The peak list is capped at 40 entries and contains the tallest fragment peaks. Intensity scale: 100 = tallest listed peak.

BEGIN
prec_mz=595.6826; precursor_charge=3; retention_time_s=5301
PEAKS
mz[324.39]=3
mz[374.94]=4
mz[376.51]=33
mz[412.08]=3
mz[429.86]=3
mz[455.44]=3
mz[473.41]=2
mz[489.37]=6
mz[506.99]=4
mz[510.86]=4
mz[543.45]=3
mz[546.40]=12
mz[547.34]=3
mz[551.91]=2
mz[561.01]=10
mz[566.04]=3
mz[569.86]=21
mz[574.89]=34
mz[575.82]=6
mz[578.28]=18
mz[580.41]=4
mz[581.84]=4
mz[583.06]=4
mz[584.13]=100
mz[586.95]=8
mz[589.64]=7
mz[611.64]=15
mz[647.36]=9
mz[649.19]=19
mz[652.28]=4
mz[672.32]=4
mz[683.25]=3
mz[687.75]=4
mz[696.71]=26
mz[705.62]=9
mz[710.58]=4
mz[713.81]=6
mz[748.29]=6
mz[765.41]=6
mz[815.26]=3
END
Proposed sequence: [+229.1629]-FGFAIGSQTTK[+42.0106]K[+229.1629]
Reliability: confident, 99%
Other candidates: none
Elemental formula: C77[13C]8H135N17[15N]2O22 | Monoisotopic mass: 1784.0238 Da | Share of listed intensity explained: 25% | From protein: PEST proteolytic signal-containing nuclear protein (PCNP, Q8WW12) | Protein's organism: Homo sapiens | Order taken from the database: F1-A4, G6-T9
Peak identities:
376.51: y1
546.40: y2
547.34: y2 isotope
561.01: b9-H2O++
569.86: b9++
647.36: y3
652.28: b4
705.62: b11++
765.41: b5

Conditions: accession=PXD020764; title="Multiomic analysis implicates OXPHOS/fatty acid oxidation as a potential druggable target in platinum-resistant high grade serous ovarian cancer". Sampled organism(s): Homo sapiens. The peptides come from proteins digested with trypsin. Fragmentation by CID; spectra measured on Orbitrap Fusion. Low-resolution MS/MS; allow 0.5 m/z on fragment masses.